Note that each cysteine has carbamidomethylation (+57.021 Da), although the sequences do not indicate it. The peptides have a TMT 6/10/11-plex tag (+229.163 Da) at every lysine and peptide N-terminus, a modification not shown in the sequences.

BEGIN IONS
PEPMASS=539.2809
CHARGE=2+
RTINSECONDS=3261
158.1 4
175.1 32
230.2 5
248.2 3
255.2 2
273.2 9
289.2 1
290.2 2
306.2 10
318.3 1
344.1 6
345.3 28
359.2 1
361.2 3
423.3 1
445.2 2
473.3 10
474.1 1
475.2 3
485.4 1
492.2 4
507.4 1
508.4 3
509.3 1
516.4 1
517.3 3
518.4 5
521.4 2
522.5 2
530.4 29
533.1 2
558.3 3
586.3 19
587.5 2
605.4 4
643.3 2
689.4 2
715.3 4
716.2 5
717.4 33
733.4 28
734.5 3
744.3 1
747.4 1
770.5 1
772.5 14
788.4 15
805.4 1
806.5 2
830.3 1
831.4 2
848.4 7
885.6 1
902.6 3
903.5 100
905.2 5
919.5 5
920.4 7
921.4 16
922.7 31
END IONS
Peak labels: 175.1 [y1 +R], 290.2 [y2 +D], 361.2 [y3 +A], 492.2 [y4 +M], 605.4 [y5 +L], 733.4 [y6 +Q], 345.3 [b1 +D], 473.3 [b2 +Q], 586.3 [b3 +L], 717.4 [b4 +M], 788.4 [b5 +A], 903.5 [b6 +D], 158.1 [y1-NH3], 273.2 [y2-NH3], 344.1 [y3-NH3], 475.2 [y4-NH3], 715.3 [y6-H2O], 558.3 [a3], 689.4 [a4], 530.4 [precursor-H2O++], 474.1 [b2 13C], 587.5 [b3 13C], 734.5 [y6 13C]
Top candidate: DQLMADR
Match confidence: almost certain, 99%
Mods: only the fixed ones
Formula: C41[13C]4H77N12[15N]O15S
Calculated monoisotopic mass: 1076.5487 Da
Intensity explained: 69%
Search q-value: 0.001
Protein: Glucosamine-6-phosphate deaminase (PAPYR_5649, A0ABQ8UHG3)
Location: 374-380

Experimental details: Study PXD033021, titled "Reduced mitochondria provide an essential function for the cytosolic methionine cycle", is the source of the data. The specimen is from Paratrimastix pyriformis. Peptides were generated by digestion with trypsin. Acquisition: CID on Orbitrap Fusion. Low-resolution MS/MS; allow 0.5 m/z on fragment masses.